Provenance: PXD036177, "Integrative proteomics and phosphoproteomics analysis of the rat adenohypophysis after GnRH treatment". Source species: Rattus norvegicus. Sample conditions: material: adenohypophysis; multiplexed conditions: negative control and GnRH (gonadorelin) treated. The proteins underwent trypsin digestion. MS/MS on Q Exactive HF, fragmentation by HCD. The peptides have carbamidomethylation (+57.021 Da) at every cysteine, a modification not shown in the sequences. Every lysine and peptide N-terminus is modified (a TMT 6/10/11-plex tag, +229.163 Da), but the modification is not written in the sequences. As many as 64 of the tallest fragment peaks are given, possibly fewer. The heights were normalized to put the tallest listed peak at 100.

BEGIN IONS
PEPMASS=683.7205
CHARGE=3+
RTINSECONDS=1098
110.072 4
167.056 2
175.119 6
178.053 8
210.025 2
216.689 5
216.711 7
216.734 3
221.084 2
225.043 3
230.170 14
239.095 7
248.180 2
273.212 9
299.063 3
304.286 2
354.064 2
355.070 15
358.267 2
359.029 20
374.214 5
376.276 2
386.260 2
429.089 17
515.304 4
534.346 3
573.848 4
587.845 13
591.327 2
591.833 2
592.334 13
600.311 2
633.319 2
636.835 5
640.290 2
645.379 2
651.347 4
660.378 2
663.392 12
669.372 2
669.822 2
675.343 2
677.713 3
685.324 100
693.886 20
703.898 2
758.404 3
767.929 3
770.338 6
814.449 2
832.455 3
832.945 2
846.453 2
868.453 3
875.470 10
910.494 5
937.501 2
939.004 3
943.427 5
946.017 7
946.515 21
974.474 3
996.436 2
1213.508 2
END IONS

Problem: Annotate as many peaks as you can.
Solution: y1 (376.276) | y3 (534.346) | y4 (663.392) | y6 (875.470) | y8++ (660.378) | y9++ (703.898) | y10++ (767.929) | y11++ (832.455) | b2 (386.260) | b3 (515.304) | b7++ (587.845) | b9++ (693.886) | b10++ (758.404) | y4-H2O (645.379) | a2 (358.267) | p-H2O+++ (677.713) | intact tag (230.170)

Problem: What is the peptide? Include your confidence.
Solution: GVEQSSKPDETGK (prob. 0.99)